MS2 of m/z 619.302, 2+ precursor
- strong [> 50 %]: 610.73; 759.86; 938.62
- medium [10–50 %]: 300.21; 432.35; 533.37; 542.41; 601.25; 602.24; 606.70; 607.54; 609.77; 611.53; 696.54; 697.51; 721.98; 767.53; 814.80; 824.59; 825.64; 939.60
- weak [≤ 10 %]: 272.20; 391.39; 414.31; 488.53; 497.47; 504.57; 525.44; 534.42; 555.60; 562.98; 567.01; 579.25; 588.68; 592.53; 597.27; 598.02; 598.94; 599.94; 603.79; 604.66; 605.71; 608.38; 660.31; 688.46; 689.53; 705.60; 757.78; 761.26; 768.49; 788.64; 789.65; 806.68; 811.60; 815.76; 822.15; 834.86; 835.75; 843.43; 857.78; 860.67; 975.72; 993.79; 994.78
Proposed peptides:
  LWNGAYTGAER	0.99
Backbone bonds with an ion: 7 of 10; Neutral mass: 1236.589 Da
Fragment annotation: 300.21 (b2); 432.35 (y4); 525.44 (b5-NH3); 533.37 (y5); 534.42 (y5 13C); 542.41 (b5); 562.98 (y10^2+); 610.73 (p-H2O^2+); 688.46 (b6-NH3); 696.54 (y6); 697.51 (y6 13C); 705.60 (b6); 767.53 (y7); 768.49 (y7 13C); 824.59 (y8); 825.64 (y8 13C); 938.62 (y9); 939.60 (y9 13C)

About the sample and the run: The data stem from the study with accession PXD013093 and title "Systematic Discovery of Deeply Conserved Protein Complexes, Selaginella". This one is from Selaginella moellendorffii. Experimental condition: run type: fraction series; material: green tissue; extract: native protein extract, size exclusion chromatography; fraction: SEC fraction 20. Digestion protease: trypsin. Instrument = Orbitrap Fusion Lumos. Fragments were measured at unit resolution, so match them within 0.5 m/z.